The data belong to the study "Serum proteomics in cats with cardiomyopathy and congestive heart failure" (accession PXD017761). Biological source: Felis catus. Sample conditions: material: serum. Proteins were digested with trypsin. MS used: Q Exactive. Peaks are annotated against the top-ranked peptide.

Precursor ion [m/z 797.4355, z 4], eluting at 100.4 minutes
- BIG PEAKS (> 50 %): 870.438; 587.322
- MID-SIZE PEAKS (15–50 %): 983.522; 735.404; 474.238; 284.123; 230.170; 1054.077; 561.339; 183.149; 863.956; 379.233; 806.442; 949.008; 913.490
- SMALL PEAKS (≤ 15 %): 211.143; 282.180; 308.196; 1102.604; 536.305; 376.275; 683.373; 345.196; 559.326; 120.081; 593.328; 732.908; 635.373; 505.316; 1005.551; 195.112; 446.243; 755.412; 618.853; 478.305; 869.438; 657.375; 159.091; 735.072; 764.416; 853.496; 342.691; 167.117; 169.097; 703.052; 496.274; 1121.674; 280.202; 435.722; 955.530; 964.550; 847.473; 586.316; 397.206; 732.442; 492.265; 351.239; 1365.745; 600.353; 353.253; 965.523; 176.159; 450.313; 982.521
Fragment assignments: 376.275 (y1 +K(+229.16)) | 536.305 (y2 +C(+57.02)) | 635.373 (y3 +V) | 764.416 (y4 +E) | 1121.674 (y5 +K(+229.16)) | 561.339 (y5²⁺) | 618.853 (y6²⁺ +D) | 1365.745 (y7 +E) | 683.373 (y7²⁺) | 732.908 (y8²⁺ +V) | 806.442 (y9²⁺ +F) | 863.956 (y10²⁺ +D) | 913.490 (y11²⁺ +V) | 949.008 (y12²⁺ +A) | 1005.551 (y13²⁺ +L) | 1054.077 (y14²⁺ +P) | 703.052 (y14³⁺) | 1102.604 (y15²⁺ +P) | 735.404 (y15³⁺) | 345.196 (b1 +(+229.16)-D) | 474.238 (b2 +E) | 587.322 (b3 +L) | 755.412 (b5 +PA) | 870.438 (b6 +D) | 983.522 (b7 +L) | 446.243 (a2) | 559.326 (a3) | 955.530 (a7) | 167.117 (internal-PP-CO) | 169.097 (internal-PA) | 183.149 (internal-LP-CO) | 195.112 (internal-PP) | 211.143 (internal-LP) | 282.180 (internal-LPA) | 284.123 (internal-PAD) | 308.196 (internal-LPP) | 379.233 (internal-PPLA) | 397.206 (internal-LPAD) | 496.274 (internal-PLAVD) | 593.328 (internal-PPLAVD) | 120.081 (immonium F) | 230.170 (tag ion)
First choice: (+229.16)-DELPADLPPLAVDFVEDK(+229.16)EVC(+57.02)K(+229.16), 99%
Calculated monoisotopic mass: 3185.7139 Da | Mass error: -0.3 ppm | Source protein: Albumin (ALB, P49064) | Residues: 320-341 | Precursor neutral mass: 3185.713 Da | Residues whose order the peaks leave open: P4-A5